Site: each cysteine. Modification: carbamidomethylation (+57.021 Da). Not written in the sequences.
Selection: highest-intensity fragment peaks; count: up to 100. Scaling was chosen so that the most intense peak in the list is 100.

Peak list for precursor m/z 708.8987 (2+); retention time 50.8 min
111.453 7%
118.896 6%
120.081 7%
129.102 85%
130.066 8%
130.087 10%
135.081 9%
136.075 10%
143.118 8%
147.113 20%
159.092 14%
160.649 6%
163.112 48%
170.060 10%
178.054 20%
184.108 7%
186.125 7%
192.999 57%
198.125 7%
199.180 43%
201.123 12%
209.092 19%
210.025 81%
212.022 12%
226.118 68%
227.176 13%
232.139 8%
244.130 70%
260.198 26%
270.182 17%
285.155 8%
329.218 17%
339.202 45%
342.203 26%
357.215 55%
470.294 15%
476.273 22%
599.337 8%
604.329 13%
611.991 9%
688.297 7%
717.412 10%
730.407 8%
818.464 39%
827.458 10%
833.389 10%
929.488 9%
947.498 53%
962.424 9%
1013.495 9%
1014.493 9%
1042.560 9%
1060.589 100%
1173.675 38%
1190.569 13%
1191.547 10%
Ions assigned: y1 +K = 147.113 | y2 +L = 260.198 | y4 +SE = 476.273 | y5 +Q = 604.329 | y6 +L = 717.412 | y7 +T = 818.464 | y8 +E = 947.498 | y9 +L = 1060.589 | y10 +I = 1173.675 | b2 +DK = 244.130 | b3 +I = 357.215 | b4 +L = 470.294 | b5 +E = 599.337 | y1-H2O = 129.102 | y1-NH3 = 130.087 | y8-H2O = 929.488 | y9-H2O = 1042.560 | b2-H2O = 226.118 | b3-H2O = 339.202 | a3 = 329.218 | internal IL-CO = 199.180 | internal IL = 227.176
Assignment: DKILETLQSELK
Probability: 99%
Competing matches: none in contention
Mods: none; Elemental formula: C62H109N15O22; Monoisotopic mass: 1415.7872 Da; Precursor error: -3.0 ppm; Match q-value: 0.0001

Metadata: The enzyme used for digestion was trypsin. Fragmentation was carried out by HCD, with Q Exactive as the instrument.